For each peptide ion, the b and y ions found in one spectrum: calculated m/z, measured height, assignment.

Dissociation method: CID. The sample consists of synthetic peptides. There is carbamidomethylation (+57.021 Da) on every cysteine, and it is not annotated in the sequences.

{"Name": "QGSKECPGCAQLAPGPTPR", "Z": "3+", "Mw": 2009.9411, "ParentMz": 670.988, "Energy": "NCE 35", "peak_list": [[201.11,1,"b4(2+)"],[265.63,1,"b5(2+)"],[272.17,2,"y2"],[273.12,1,"b3"],[312.68,11,"y6(2+)"],[345.65,1,"b6(2+)"],[348.20,2,"y7(2+)"],[373.22,1,"y3"],[394.17,1,"b7(2+)"],[401.21,1,"b4"],[422.68,1,"b8(2+)"],[470.27,3,"y4"],[502.70,2,"b9(2+)"],[504.29,1,"y10(2+)"],[527.29,5,"y5"],[530.26,3,"b5"],[538.22,3,"b10(2+)"],[584.30,2,"y11(2+)"],[602.25,9,"b11(2+)"],[624.35,100,"y6"],[658.79,23,"b12(2+)"],[661.34,7,"y13(2+)"],[690.29,8,"b6"],[694.31,41,"b13(2+)"],[695.38,43,"y7"],[741.35,2,"y14(2+)"],[742.83,1,"b14(2+)"],[771.35,2,"b15(2+)"],[787.34,2,"b7"],[808.47,13,"y8"],[844.36,1,"b8"],[870.40,3,"b17(2+)"],[913.44,1,"y17(2+)"],[918.92,1,"b18(2+)"],[936.53,4,"y9"],[941.95,1,"y18(2+)"],[1004.39,1,"b9"],[1007.56,3,"y10"],[1075.43,2,"b10"],[1167.59,1,"y11"],[1203.49,1,"b11"],[1224.62,1,"y12"],[1316.57,1,"b12"],[1321.67,1,"y13"],[1387.61,2,"b13"]]}

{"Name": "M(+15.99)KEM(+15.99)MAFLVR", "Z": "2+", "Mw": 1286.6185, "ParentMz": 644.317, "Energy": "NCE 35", "peak_list": [[274.19,10,"y2"],[276.14,26,"b2"],[303.19,5,"y5(2+)"],[342.13,3,"b5(2+)"],[387.27,31,"y3"],[405.18,29,"b3"],[442.23,3,"y7(2+)"],[451.18,3,"b7(2+)"],[534.34,23,"y4"],[552.22,4,"b4"],[557.26,6,"b9(2+)"],[570.80,12,"y9(2+)"],[605.38,34,"y5"],[683.26,5,"b5"],[736.42,3,"y6"],[754.29,7,"b6"],[883.45,83,"y7"],[901.36,13,"b7"],[1012.50,100,"y8"],[1014.45,12,"b8"],[1113.51,21,"b9"],[1140.59,8,"y9"]]}

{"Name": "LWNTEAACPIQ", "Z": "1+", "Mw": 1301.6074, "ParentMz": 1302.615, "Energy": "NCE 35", "peak_list": [[414.21,1,"b3"],[515.26,2,"b4"],[517.24,27,"y4"],[588.28,2,"y5"],[644.30,2,"b5"],[659.32,5,"y6"],[715.34,9,"b6"],[786.38,13,"b7"],[788.36,6,"y7"],[889.41,5,"y8"],[946.41,100,"b8"],[1003.45,14,"y9"],[1043.46,5,"b9"],[1156.55,71,"b10"],[1189.53,1,"y10"]]}

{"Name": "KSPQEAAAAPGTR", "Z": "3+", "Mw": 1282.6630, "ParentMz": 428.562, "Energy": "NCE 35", "peak_list": [[157.10,2,"b3(2+)"],[167.10,1,"y3(2+)"],[175.12,14,"y1"],[215.62,96,"y4(2+)"],[216.13,96,"b2"],[221.13,1,"b4(2+)"],[251.14,18,"y5(2+)"],[276.17,4,"y2"],[285.65,2,"b5(2+)"],[286.66,12,"y6(2+)"],[313.19,2,"b3"],[321.17,21,"b6(2+)"],[322.18,11,"y7(2+)"],[333.19,21,"y3"],[356.68,76,"b7(2+)"],[392.20,100,"b8(2+)"],[422.22,3,"y9(2+)"],[430.24,1,"y4"],[441.25,4,"b4"],[476.25,11,"b10(2+)"],[486.25,1,"y10(2+)"],[501.28,52,"y5"],[504.76,1,"b11(2+)"],[534.78,1,"y11(2+)"],[555.28,1,"b12(2+)"],[570.29,7,"b5"],[572.32,51,"y6"],[578.29,3,"y12(2+)"],[641.33,15,"b6"],[643.35,15,"y7"],[712.36,22,"b7"],[714.39,3,"y8"],[783.40,26,"b8"],[854.44,24,"b9"]]}

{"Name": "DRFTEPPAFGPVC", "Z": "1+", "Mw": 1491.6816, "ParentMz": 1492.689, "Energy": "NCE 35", "peak_list": [[419.20,1,"b3"],[432.19,1,"y4"],[520.25,2,"b4"],[579.26,1,"y5"],[649.29,24,"b5"],[650.30,2,"y6"],[746.35,1,"b6"],[747.35,2,"y7"],[843.40,1,"b7"],[844.40,42,"y8"],[914.44,2,"b8"],[973.44,1,"y9"],[1061.51,4,"b9"],[1074.49,1,"y10"],[1118.53,3,"b10"],[1215.58,2,"b11"],[1221.56,1,"y11"],[1314.65,14,"b12"],[1377.66,100,"y12"]]}

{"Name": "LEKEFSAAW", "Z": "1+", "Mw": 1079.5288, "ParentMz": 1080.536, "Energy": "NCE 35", "peak_list": [[347.17,1,"y3"],[371.23,2,"b3"],[434.20,1,"y4"],[500.27,7,"b4"],[581.27,2,"y5"],[647.34,11,"b5"],[710.31,2,"y6"],[734.37,10,"b6"],[805.41,39,"b7"],[838.41,16,"y7"],[876.45,100,"b8"],[967.45,1,"y8"]]}

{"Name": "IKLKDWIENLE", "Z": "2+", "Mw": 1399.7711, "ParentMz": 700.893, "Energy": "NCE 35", "peak_list": [[242.19,12,"b2"],[261.14,11,"y2"],[355.27,7,"b3"],[375.19,6,"y3"],[449.28,2,"b7(2+)"],[483.37,12,"b4"],[504.23,11,"y4"],[513.80,3,"b8(2+)"],[570.82,44,"b9(2+)"],[580.30,23,"y9(2+)"],[598.39,26,"b5"],[617.31,9,"y5"],[627.37,100,"b10(2+)"],[644.35,16,"y10(2+)"],[784.47,18,"b6"],[803.39,25,"y6"],[897.56,55,"b7"],[918.42,4,"y7"],[1026.60,40,"b8"],[1046.52,12,"y8"],[1140.64,24,"b9"],[1159.60,40,"y9"],[1253.73,3,"b10"],[1287.69,1,"y10"]]}

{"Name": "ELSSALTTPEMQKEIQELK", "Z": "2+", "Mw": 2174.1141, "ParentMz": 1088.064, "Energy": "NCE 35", "peak_list": [[330.17,1,"b3"],[389.24,5,"y3"],[417.20,2,"b4"],[488.24,6,"b5"],[517.30,10,"y4"],[601.32,9,"b6"],[630.38,12,"y5"],[638.33,6,"y10(2+)"],[686.86,6,"y11(2+)"],[702.37,5,"b7"],[737.38,5,"y12(2+)"],[759.42,15,"y6"],[773.38,2,"b14(2+)"],[787.91,6,"y13(2+)"],[803.41,7,"b8"],[879.97,1,"y15(2+)"],[887.52,17,"y7"],[900.47,5,"b9"],[958.47,24,"b17(2+)"],[967.00,7,"y17(2+)"],[1015.01,9,"b18(2+)"],[1015.58,23,"y8"],[1029.51,3,"b10"],[1146.62,13,"y9"],[1160.55,2,"b11"],[1275.66,3,"y10"],[1288.61,1,"b12"],[1372.71,100,"y11"],[1416.70,2,"b13"],[1473.76,26,"y12"],[1545.75,7,"b14"],[1574.81,18,"y13"],[1658.83,6,"b15"],[1687.89,4,"y14"],[1758.93,1,"y15"],[1786.89,2,"b16"],[1845.96,1,"y16"],[1915.93,2,"b17"],[1932.99,2,"y17"]]}

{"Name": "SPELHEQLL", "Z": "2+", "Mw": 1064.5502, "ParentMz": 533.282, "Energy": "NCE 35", "peak_list": [[185.09,2,"b2"],[245.19,12,"y2"],[314.13,2,"b3"],[347.16,1,"b6(2+)"],[373.24,1,"y3"],[411.19,12,"b7(2+)"],[427.22,2,"b4"],[441.24,3,"y7(2+)"],[467.74,100,"b8(2+)"],[489.77,8,"y8(2+)"],[502.29,4,"y4"],[564.28,6,"b5"],[639.35,5,"y5"],[693.32,4,"b6"],[752.43,3,"y6"],[821.38,33,"b7"],[881.47,4,"y7"],[934.46,23,"b8"],[978.53,1,"y8"]]}

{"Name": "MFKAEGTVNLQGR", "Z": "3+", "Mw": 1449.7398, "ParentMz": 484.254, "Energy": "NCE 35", "peak_list": [[175.12,4,"y1"],[180.60,1,"y3(2+)"],[204.11,1,"b3(2+)"],[232.14,16,"y2"],[237.15,4,"y4(2+)"],[279.12,6,"b2"],[294.17,17,"y5(2+)"],[332.66,1,"b6(2+)"],[343.70,10,"y6(2+)"],[360.20,62,"y3"],[383.18,6,"b7(2+)"],[394.22,2,"y7(2+)"],[407.21,7,"b3"],[422.74,5,"y8(2+)"],[432.72,32,"b8(2+)"],[473.28,51,"y4"],[478.25,39,"b4"],[489.74,2,"b9(2+)"],[546.28,16,"b10(2+)"],[586.82,15,"y11(2+)"],[587.33,100,"y5"],[607.29,6,"b5"],[610.31,15,"b11(2+)"],[638.82,3,"b12(2+)"],[660.36,33,"y12(2+)"],[664.31,5,"b6"],[686.39,6,"y6"],[765.36,17,"b7"],[787.44,1,"y7"],[844.46,1,"y8"],[864.43,12,"b8"],[978.47,4,"b9"],[1091.56,1,"b10"]]}

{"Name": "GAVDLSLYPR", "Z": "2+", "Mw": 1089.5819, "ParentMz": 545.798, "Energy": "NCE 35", "peak_list": [[175.12,4,"y1"],[228.13,6,"b3"],[272.17,56,"y2"],[318.18,1,"y5(2+)"],[343.16,9,"b4"],[374.72,1,"y6(2+)"],[432.23,1,"y7(2+)"],[435.24,100,"y3"],[456.25,47,"b5"],[481.77,29,"y8(2+)"],[517.29,1,"y9(2+)"],[635.35,79,"y5"],[656.36,50,"b7"],[748.44,18,"y6"],[819.42,47,"b8"],[863.46,33,"y7"],[916.48,2,"b9"],[962.53,4,"y8"]]}

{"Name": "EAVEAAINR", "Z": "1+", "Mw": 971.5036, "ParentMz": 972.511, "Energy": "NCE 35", "peak_list": [[289.16,1,"y2"],[300.16,6,"b3"],[402.25,3,"y3"],[429.20,2,"b4"],[473.28,7,"y4"],[500.24,3,"b5"],[544.32,100,"y5"],[571.27,20,"b6"],[673.36,4,"y6"],[684.36,8,"b7"],[772.43,5,"y7"],[798.40,3,"b8"],[843.47,68,"y8"]]}